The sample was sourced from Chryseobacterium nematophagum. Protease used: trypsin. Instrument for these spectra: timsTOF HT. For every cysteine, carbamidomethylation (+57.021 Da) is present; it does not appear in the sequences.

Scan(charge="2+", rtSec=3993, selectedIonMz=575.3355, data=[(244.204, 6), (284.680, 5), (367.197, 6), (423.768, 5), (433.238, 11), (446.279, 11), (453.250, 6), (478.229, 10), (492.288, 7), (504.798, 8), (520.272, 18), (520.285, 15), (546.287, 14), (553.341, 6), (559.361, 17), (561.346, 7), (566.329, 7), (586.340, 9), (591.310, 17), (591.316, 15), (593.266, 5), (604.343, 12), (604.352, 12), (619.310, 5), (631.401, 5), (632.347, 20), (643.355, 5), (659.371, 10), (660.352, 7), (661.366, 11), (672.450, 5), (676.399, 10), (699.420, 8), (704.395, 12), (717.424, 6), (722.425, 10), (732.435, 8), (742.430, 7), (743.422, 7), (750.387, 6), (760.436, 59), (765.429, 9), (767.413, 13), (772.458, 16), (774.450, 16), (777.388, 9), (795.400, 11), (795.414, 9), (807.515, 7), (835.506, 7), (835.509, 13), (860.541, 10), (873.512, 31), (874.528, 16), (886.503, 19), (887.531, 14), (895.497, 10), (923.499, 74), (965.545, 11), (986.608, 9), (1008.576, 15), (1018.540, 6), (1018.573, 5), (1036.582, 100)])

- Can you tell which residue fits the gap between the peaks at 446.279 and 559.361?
  The match is leucine or isoleucine (L/I): gap 113.082, residue mass 113.084.

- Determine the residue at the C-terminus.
  K, that is, lysine.

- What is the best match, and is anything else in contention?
  YLISNLGKNK (99%)

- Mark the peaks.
  760.44 y7
873.51 y8
559.36 y5
591.32 b5
704.40 b6
446.28 y4
986.61 y9
743.42 b7-18
742.43 y7-18
566.33 precursor-18(2+)

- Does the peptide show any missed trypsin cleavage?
  1 (after K8).

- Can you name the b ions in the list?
  b5 and b6.

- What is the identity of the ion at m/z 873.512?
  For m/z 873.512, the assignment is y8: the last 8 residues (ISNLGKNK), charge 1+.

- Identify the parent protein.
  Amino acid adenylation domain-containing protein (D1632_14400, A0A3M7LB69), residues 493 to 502.